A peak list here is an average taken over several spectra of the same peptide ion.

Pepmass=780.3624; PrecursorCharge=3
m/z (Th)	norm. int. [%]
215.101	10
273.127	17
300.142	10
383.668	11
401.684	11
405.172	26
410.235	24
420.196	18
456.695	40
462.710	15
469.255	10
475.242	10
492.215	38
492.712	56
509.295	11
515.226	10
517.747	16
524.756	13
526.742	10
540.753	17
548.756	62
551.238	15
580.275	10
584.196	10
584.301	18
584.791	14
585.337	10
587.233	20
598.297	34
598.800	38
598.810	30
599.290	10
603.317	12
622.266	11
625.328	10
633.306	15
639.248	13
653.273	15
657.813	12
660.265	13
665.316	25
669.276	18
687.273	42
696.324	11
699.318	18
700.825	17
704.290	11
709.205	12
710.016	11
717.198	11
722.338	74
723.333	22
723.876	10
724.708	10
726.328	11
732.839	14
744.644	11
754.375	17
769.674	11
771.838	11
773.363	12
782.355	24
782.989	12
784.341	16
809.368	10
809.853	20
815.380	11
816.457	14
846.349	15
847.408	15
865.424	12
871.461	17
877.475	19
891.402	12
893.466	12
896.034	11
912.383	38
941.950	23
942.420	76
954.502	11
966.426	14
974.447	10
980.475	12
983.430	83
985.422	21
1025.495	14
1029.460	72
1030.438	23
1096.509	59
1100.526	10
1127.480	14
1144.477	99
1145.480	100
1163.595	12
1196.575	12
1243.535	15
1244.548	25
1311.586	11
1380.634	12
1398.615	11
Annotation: 215.101 is internal-VD, 383.668 is b6-H2O++, 405.172 is y3, 410.235 is internal-PQAL, 456.695 is b7++, 462.710 is y8-H2O++, 492.215 is b8++, 509.295 is internal-PQALV, 515.226 is y9++, 548.756 is b9++, 598.297 is b10++, 598.800 is b10++ 13C, 622.266 is y11++, 665.316 is y5, 669.276 is b5-H2O, 687.273 is b5, 699.318 is b12++, 722.338 is y6, 723.333 is y6 13C, 771.838 is b13-H2O++, 784.341 is b6, 809.368 is b14++, 912.383 is b7, 942.420 is y8, 966.426 is b8-NH3, 983.430 is b8, 1029.460 is y9, 1096.509 is b9, 1127.480 is y10-NH3, 1144.477 is y10, 1145.480 is y10 13C, 1243.535 is y11, 1380.634 is b12-NH3
Assignment: FHWDTPQALVDSYGGFLDDR
Reliability: high
Modified residues: none
Molecular formula: C107H147N27O33
Calculated monoisotopic mass: 2338.0655 Da
Backbone bonds with an ion: 11 of 19

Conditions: The biological material was derived from Zea mays. For these spectra the fragmentation method was CID.